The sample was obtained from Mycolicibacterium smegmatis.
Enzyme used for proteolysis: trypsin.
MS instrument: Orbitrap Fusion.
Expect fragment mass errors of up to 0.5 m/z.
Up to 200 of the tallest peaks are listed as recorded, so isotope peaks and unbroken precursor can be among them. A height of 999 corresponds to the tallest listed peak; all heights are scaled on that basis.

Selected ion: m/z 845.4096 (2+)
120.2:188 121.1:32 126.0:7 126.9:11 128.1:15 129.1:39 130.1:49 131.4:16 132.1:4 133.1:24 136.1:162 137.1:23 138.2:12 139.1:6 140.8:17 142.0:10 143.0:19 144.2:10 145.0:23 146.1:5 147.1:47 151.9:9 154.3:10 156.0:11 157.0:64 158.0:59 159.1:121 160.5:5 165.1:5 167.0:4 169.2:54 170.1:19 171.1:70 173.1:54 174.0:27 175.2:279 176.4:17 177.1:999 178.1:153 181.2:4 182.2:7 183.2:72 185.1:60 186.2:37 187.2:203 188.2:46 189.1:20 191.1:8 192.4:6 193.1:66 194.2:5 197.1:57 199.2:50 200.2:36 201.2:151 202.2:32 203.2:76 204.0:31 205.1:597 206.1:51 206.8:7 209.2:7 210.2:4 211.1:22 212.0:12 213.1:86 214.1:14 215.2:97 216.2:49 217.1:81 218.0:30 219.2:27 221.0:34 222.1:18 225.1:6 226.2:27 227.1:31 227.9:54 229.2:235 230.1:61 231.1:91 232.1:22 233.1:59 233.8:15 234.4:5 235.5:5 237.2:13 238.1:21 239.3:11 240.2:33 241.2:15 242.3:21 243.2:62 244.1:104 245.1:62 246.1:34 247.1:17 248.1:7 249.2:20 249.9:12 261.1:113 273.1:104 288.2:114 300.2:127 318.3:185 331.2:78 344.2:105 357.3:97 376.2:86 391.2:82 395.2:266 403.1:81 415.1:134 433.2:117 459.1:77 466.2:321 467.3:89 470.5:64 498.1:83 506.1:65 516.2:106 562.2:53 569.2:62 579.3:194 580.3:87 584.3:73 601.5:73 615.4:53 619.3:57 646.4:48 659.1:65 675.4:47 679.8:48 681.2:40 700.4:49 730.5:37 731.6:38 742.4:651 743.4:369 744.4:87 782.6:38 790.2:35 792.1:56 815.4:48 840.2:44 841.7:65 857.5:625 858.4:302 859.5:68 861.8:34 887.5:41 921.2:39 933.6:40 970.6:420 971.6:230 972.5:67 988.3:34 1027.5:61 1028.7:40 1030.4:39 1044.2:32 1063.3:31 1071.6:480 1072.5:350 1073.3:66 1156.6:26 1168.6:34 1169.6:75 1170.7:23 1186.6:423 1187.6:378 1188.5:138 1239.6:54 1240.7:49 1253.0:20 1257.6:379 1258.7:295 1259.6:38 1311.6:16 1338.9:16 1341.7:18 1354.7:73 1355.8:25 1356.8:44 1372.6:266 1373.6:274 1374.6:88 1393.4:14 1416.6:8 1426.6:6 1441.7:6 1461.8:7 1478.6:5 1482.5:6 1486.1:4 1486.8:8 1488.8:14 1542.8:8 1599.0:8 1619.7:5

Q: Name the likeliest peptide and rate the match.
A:
  GFLDADTLDYLAGYR, probability 0.99

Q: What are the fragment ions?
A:
175.2  y1 +R
395.2  y3 +GY
466.2  y4 +A
579.3  y5 +L
742.4  y6 +Y
857.5  y7 +D
970.6  y8 +L
1071.6  y9 +T
1186.6  y10 +D
1257.6  y11 +A
1372.6  y12 +D
205.1  b2 +GF
318.3  b3 +L
433.2  b4 +D
619.3  b6 +AD
1168.6  y10-H2O
1169.6  y10-NH3
1239.6  y11-H2O
1354.7  y12-H2O
187.2  b2-H2O
300.2  b3-H2O
415.1  b4-H2O
815.4  b8-H2O
177.1  a2
120.2  imm(F)
136.1  imm(Y)
467.3  y4 isotope
580.3  y5 isotope
743.4  y6 isotope
858.4  y7 isotope
971.6  y8 isotope
1072.5  y9 isotope
1170.7  y10-NH3 isotope
1187.6  y10 isotope
1258.7  y11 isotope
1355.8  y12-H2O isotope
1373.6  y12 isotope

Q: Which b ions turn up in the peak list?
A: b2, b3, b4 and b6.

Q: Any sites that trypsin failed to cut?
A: No missed cleavages.

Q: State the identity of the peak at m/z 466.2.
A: That's y4 at m/z 466.2, in other words the last 4 residues (AGYR), charge 1+.